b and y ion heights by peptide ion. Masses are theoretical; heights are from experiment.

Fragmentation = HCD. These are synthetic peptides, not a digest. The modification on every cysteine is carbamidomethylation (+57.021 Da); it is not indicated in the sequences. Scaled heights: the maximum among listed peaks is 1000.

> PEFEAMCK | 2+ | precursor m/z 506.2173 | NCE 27
147.1128,129 = y1
227.1026,532 = b2
307.1435,214 = y2
374.1711,79 = b3
438.1839,105 = y3
503.2137,77 = b4
509.2210,202 = y4
574.2507,92 = b5
638.2637,206 = y5
705.2913,61 = b6
785.3320,1000 = y6
914.3746,539 = y7

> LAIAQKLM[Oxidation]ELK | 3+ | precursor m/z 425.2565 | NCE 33
147.1128,518 = y1
185.1284,1000 = b2
260.1969,351 = y2
389.2306,74 = y6 2+
453.2599,94 = y7 2+
488.7784,695 = y8 2+
536.2748,163 = y4
545.3204,313 = y9 2+
580.8390,192 = y10 2+
649.3589,281 = y5
777.4539,465 = y6
905.5125,190 = y7
976.5496,344 = y8

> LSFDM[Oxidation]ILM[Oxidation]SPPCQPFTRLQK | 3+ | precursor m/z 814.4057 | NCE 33
147.1128,148 = y1
201.1234,240 = b2
445.2664,144 = y7 2+
463.2187,51 = b4
610.2542,122 = b5
637.8373,129 = y10 2+
645.4042,65 = y5
686.3637,1000 = y11 2+
723.3382,121 = b6
729.8798,272 = y12 2+
803.3975,232 = y13 2+
836.4222,42 = b7
859.9395,215 = y14 2+
889.5254,854 = y7
916.4815,65 = y15 2+
989.9992,41 = y16 2+
1017.5840,125 = y8
1047.5127,45 = y17 2+
1177.6146,59 = y9
1274.6674,223 = y10
1371.7202,165 = y11
1458.7522,129 = y12

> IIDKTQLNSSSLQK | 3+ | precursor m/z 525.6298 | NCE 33
147.1128,143 = y1
227.1754,222 = b2
275.1714,136 = y2
325.1794,17 = y6 2+
342.2024,30 = b3
350.2054,14 = b6 2+
388.2554,74 = y3
470.2973,12 = b4
475.2875,157 = y4
562.3195,186 = y5
571.3450,19 = b5
617.3435,251 = y11 2+
649.3515,403 = y6
674.8570,1000 = y12 2+
699.4036,155 = b6
731.3990,550 = y13 2+
763.3945,460 = y7
812.4876,42 = b7
876.4785,241 = y8
1004.5371,168 = y9
1105.5848,300 = y10
1187.6266,18 = b11
1233.6797,11 = y11

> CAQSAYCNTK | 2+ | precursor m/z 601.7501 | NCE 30
147.1128,526 = y1
232.0750,669 = b2
360.1336,358 = b3
685.2974,429 = y5
756.3345,228 = y6
843.3665,1000 = y7
971.4251,638 = y8

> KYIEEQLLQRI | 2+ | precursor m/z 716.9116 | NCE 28
132.1019,7 = y1
288.2030,125 = y2
292.1656,219 = b2
405.2496,216 = b3
416.2616,202 = y3
529.3456,250 = y4
534.2922,103 = b4
571.3324,10 = y9 2+
642.4297,187 = y5
651.3643,298 = b10 2+
652.8641,28 = y10 2+
663.3348,86 = b5
770.4883,334 = y6
791.3934,62 = b6
899.5309,437 = y7
904.4775,106 = b7
1017.5615,97 = b8
1028.5735,799 = y8
1141.6576,1000 = y9
1145.6201,59 = b9
1304.7208,717 = y10